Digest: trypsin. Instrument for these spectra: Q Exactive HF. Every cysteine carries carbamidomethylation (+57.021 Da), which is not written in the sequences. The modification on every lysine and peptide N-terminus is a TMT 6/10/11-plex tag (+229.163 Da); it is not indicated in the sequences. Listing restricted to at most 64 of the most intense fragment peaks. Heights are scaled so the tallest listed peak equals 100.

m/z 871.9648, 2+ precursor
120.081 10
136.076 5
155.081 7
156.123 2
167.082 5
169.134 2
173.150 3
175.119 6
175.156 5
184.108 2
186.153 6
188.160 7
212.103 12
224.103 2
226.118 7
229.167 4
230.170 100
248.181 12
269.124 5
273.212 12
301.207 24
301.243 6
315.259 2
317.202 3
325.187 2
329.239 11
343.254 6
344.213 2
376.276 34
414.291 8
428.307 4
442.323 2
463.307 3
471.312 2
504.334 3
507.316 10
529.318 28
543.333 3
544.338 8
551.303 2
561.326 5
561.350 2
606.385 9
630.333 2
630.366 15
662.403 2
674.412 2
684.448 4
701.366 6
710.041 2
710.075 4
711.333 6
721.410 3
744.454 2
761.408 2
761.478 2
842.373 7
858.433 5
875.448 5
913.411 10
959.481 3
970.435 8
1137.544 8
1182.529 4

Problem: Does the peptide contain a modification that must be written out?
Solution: No, there is none to report.

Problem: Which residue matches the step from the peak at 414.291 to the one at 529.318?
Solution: The observed gap, 115.027, agrees with the residue mass of aspartate (D), 115.027.

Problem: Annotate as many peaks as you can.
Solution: 376.276 is y1, 507.316 is y2, 606.385 is y3, 721.410 is y4, 301.207 is b1, 414.291 is b2, 529.318 is b3, 630.366 is b4, 761.408 is b5, 875.448 is b6, 1137.544 is b8, 273.212 is a1, 120.081 is Imm-F, 230.170 is intact tag

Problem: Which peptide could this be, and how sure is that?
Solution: ALDTMNFDVMK 0.99

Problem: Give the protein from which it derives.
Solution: Polyadenylate-binding protein (Pabpc4, Q6PHQ9), residues 68 to 78.